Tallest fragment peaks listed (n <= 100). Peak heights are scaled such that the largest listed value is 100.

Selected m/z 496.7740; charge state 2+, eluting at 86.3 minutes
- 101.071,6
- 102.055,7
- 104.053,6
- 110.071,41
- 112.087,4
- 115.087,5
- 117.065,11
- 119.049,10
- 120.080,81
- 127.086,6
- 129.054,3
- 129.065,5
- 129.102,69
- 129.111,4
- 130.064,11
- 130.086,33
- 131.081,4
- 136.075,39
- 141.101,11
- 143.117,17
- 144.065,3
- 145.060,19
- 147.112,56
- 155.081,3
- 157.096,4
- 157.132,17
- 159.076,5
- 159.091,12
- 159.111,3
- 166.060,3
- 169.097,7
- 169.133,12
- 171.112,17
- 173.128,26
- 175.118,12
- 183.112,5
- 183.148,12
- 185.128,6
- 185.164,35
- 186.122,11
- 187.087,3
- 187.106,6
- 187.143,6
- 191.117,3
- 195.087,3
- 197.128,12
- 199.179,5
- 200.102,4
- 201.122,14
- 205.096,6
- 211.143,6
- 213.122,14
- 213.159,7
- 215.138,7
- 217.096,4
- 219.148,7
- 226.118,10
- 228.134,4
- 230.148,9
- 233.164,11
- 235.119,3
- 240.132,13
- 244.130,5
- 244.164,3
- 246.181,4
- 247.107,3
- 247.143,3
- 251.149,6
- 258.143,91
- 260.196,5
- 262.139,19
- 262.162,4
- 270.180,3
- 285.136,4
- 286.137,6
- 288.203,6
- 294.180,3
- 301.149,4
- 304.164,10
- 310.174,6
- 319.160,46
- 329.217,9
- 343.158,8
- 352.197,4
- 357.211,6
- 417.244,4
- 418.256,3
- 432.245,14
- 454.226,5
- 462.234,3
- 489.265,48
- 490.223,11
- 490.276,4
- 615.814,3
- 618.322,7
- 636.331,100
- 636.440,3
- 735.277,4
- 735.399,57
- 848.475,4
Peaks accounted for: 147.112 -> y1, 262.139 -> y2, 319.160 -> y3, 432.245 -> y4, 489.265 -> y5, 636.331 -> y6, 735.399 -> y7, 848.475 -> y8, 145.060 -> b2, 258.143 -> b3, 357.211 -> b4, 129.102 -> y1-18, 130.086 -> y1-17, 244.130 -> y2-18, 301.149 -> y3-18, 618.322 -> y6-18, 240.132 -> b3-18, 117.065 -> a2, 230.148 -> a3, 329.217 -> a4, 143.117 -> int GL-28, 171.112 -> int GL, 185.164 -> int LV-28, 205.096 -> int FG, 213.159 -> int LV, 219.148 -> int VF-28, 228.134 -> int GLG, 247.143 -> int VF, 270.180 -> int GLV, 286.137 -> int LGD, 304.164 -> int VFG, 343.158 -> int GLGD, 417.244 -> int GLVF, 120.080 -> imm. F
Proposed peptides:
- SGLVFGLGDK: almost certain
Mods: none; Elemental formula: C45H73N11O14; Precursor error: -0.4 ppm; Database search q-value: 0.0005; Measured neutral mass: 991.533 Da; Stretches of unproven order: S1-G2

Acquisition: The protease used was trypsin. Run on Q Exactive, fragmented with HCD.